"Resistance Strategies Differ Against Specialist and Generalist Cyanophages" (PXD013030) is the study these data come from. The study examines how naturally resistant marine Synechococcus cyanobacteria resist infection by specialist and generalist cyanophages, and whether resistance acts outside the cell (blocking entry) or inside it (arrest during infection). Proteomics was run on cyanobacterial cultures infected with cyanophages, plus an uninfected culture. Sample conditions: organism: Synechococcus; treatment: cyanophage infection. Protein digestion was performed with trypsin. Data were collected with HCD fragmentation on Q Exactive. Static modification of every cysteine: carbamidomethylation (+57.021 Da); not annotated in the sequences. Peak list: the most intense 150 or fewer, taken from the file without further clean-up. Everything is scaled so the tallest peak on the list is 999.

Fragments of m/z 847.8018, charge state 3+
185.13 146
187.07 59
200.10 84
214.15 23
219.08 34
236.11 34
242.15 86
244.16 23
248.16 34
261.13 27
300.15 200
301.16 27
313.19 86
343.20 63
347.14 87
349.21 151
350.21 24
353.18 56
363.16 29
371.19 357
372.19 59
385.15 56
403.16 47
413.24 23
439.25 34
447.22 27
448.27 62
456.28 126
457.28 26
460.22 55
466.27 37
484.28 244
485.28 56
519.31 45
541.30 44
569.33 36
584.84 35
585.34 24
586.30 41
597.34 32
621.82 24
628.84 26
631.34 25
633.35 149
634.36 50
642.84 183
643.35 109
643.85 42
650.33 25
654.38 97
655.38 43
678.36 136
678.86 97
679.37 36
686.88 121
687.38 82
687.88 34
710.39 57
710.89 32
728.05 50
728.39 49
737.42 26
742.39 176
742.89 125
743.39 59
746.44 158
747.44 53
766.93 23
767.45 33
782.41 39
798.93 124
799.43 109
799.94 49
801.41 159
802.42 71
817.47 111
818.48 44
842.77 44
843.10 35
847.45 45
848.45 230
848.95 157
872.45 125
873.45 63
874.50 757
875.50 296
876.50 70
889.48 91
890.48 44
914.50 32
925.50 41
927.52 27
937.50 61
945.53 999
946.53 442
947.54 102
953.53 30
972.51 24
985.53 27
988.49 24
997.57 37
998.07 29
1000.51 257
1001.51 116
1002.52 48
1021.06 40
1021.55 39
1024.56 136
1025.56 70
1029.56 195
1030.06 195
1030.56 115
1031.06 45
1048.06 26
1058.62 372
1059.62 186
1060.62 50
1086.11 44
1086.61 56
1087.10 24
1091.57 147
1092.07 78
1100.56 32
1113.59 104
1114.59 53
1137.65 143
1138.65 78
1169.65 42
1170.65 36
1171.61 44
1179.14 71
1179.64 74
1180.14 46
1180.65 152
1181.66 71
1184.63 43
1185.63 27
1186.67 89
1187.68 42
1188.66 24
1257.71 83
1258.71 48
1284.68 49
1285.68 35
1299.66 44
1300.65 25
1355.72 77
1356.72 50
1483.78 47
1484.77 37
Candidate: AIGELPSKEVLM[Oxidation]AQIAGAINAVTTK
Confidence: firm
Close rivals: -
Mods: oxidation on M12
Calculated monoisotopic mass: 2540.3884 Da
Precursor mass error: -1.9 ppm
Matched intensity: 74%
Bond coverage: 19 of 24
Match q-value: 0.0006
Residues the ladder does not order: A1-I2, P6-E9, T24-K25
Labelled peaks:
y2: 248.16
y3: 349.21
y4: 448.27
y5: 519.31
y6: 633.35
y7: 746.44
y8: 817.47
y9: 874.50
y10: 945.53
y11: 1058.62
y12: 1186.67
y13: 1257.71
y20^2+: 1029.56
y21^2+: 1086.11
y23^2+: 1179.14
b2: 185.13
b3: 242.15
b4: 371.19
b5: 484.28
b9: 925.50
b10: 1024.56
b11: 1137.65
b11^2+: 569.33
b12: 1284.68
b12^2+: 642.84
b13: 1355.72
b13^2+: 678.36
b14: 1483.78
b14^2+: 742.39
b15^2+: 798.93
y10-H2O: 927.52
y12-NH3: 1169.65
y12-H2O^2+: 584.84
y20-CH4SO^2+: 997.57
y20-NH3^2+: 1021.06
b4-H2O: 353.18
b5-H2O: 466.27
b18-H2O^2+: 889.48
a3: 214.15
a4: 343.20
a5: 456.28
internal-GE: 187.07
internal-AQ: 200.10
internal-M[Oxidation]A: 219.08
internal-LM[Oxidation]: 261.13
internal-IGE: 300.15
internal-PSK: 313.19
internal-M[Oxidation]AQ: 347.14
internal-IGEL: 413.24
internal-LM[Oxidation]AQ: 460.22
internal-PSKEV: 541.30
internal-PSKEVL: 654.38
internal-IGE iso1: 301.16
y3 iso1: 350.21
b4 iso1: 372.19
a5 iso1: 457.28
b5 iso1: 485.28
y12-H2O^2+ iso1: 585.34
y6 iso1: 634.36
b12^2+ iso1: 643.35
b12^2+ iso2: 643.85
internal-PSKEVL iso1: 655.38
b13^2+ iso1: 678.86
b13^2+ iso2: 679.37
b14^2+ iso1: 742.89
b14^2+ iso2: 743.39
y7 iso1: 747.44
b15^2+ iso1: 799.43
b15^2+ iso2: 799.94
y8 iso1: 818.48
y9 iso1: 875.50
y9 iso2: 876.50
y10 iso1: 946.53
y10 iso2: 947.54
y20-CH4SO^2+ iso1: 998.07
y20-NH3^2+ iso1: 1021.55
b10 iso1: 1025.56
y20^2+ iso1: 1030.06
y20^2+ iso2: 1030.56
y20^2+ iso3: 1031.06
y11 iso1: 1059.62
y11 iso2: 1060.62
y21^2+ iso1: 1086.61
y21^2+ iso2: 1087.10
b11 iso1: 1138.65
y12-NH3 iso1: 1170.65
y23^2+ iso1: 1179.64
y23^2+ iso2: 1180.14
y12 iso1: 1187.68
y13 iso1: 1258.71
b12 iso1: 1285.68
b13 iso1: 1356.72
b14 iso1: 1484.77